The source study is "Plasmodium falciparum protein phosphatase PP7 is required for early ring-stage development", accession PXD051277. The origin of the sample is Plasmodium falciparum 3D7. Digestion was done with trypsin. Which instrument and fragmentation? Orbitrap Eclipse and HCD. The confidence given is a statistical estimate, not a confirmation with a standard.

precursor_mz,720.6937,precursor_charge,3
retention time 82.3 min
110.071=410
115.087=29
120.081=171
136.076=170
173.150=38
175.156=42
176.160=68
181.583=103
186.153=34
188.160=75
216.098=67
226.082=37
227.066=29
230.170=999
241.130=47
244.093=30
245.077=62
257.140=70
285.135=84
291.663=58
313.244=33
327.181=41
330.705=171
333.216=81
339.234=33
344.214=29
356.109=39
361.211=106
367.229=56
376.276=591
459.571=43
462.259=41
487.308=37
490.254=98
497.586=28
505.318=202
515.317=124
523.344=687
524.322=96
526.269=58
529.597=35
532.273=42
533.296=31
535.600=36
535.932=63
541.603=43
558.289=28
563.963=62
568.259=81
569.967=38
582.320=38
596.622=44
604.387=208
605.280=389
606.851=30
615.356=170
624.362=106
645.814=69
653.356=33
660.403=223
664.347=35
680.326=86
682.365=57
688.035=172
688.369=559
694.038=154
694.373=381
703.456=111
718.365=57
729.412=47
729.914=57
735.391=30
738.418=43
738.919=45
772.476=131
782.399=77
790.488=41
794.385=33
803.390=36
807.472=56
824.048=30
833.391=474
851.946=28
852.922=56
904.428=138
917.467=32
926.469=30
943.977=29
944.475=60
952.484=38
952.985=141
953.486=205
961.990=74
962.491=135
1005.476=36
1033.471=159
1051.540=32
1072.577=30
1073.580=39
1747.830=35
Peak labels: 376.276 is y1+ | 505.318 is y2+ | 604.387 is y3+ | 703.456 is y4+ | 664.347 is y9++ | 361.211 is b1+ | 490.254 is b2+ | 605.280 is b3+ | 718.365 is b4+ | 833.391 is b5+ | 904.428 is b6+ | 1033.471 is b7+ | 645.814 is b9++ | 487.308 is y2-H2O+ | 772.476 is y5-H3PO4+ | 515.317 is y7-H3PO4++ | 615.356 is y9-H3PO4++ | 729.412 is y11-H3PO4++ | 680.326 is b10-H3PO4++ | 333.216 is a1+ | 462.259 is a2+ | 1005.476 is a7+ | 688.035 is p-H3PO4+++ | 230.170 is tag ion | 729.914 is y11-H3PO4++ M+1
Best candidate: [+229.1629]-MEDLDAETRS[+79.9663]VVEK[+229.1629] (more likely than not) or [+229.1629]-MEDLDAET[+79.9663]RSVVEK[+229.1629] (less likely)
Taxon: Plasmodium falciparum
Measured neutral mass: 2159.059 Da